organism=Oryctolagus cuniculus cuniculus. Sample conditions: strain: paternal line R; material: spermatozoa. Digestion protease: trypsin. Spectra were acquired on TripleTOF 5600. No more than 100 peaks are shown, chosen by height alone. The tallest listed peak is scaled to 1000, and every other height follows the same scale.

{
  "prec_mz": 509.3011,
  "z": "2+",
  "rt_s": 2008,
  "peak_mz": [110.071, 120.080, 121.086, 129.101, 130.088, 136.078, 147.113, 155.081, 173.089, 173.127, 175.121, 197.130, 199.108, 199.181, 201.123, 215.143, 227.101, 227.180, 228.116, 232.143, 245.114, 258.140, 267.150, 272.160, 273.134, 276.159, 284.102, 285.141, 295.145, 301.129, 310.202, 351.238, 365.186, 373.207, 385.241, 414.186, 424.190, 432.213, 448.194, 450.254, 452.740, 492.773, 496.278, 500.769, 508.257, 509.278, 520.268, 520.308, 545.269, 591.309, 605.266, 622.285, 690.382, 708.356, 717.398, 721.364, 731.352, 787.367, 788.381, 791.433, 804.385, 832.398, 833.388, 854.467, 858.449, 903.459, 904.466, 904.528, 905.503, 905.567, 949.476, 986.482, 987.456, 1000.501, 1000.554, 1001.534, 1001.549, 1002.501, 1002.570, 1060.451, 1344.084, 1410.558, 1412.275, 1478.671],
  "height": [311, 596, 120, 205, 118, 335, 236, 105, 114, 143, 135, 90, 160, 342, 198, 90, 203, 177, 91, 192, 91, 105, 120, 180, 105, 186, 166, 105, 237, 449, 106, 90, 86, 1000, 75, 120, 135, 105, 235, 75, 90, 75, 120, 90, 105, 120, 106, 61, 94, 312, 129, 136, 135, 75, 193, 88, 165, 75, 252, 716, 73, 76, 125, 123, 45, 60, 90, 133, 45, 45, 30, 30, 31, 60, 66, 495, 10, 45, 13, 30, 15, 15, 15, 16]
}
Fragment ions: 373.207 = y3; 791.433 = y7; 120.080 = imm. F; 199.181 = a2; 591.309 = y5; 147.113 = y1; 129.101 = y1-18; 276.159 = y2; 272.160 = internal TVA; 227.180 = b2; 690.382 = y6; 904.528 = y8; 130.088 = y1-17; 520.268 = y4; 258.140 = y2-18
Candidates:
#1 ILTVAFPEK, 0.99
Mods: none
Error: -2.9 ppm
Intensity explained: 36%
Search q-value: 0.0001
Protein: Dynein axonemal heavy chain 7 (DNAH7, G1SRN0)
Location: 1902-1910
Protein's organism: Oryctolagus cuniculus
Observed mass: 1016.588 Da
Order not fixed by the main ion series: none